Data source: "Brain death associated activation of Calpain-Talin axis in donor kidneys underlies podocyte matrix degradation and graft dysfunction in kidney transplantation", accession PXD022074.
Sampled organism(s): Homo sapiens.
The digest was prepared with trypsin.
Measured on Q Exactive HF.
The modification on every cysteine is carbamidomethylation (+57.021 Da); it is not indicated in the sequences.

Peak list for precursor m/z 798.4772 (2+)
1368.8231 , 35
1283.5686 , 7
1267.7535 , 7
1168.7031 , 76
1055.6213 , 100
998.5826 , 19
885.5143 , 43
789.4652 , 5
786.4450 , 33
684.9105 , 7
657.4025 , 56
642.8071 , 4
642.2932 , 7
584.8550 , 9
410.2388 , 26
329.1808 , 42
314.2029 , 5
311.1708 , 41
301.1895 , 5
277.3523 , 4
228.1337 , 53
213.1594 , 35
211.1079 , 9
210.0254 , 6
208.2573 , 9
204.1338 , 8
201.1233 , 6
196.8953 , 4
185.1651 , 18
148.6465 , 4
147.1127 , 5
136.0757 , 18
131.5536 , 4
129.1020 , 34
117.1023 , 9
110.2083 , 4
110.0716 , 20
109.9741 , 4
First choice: VQTVLGLVEPSKLGR
Posterior probability: 0.99
Elemental formula: C71H126N20O21 | Calculated mass: 1594.9406 Da | Precursor mass error: -0.5 ppm | Cleavages seen: 7 of 14 | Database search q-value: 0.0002 | Protein match: N-acetyltaurine hydrolase (PTER, Q96BW5) | Order not shown by the fragments: V1-Q2, G6-L7, P10-R15
Fragment assignments: [(185.1651, "int VL-CO"), (201.1233, "int TV"), (211.1079, "b2-NH3"), (213.1594, "int VL"), (228.1337, "b2"), (301.1895, "a3"), (311.1708, "b3-H2O"), (329.1808, "b3"), (410.2388, "b4-H2O"), (584.8550, "y11 2+"), (657.4025, "y6"), (684.9105, "y13 2+"), (786.4450, "y7"), (789.4652, "parent-H2O 2+"), (885.5143, "y8"), (1055.6213, "y10"), (1168.7031, "y11"), (1368.8231, "y13")]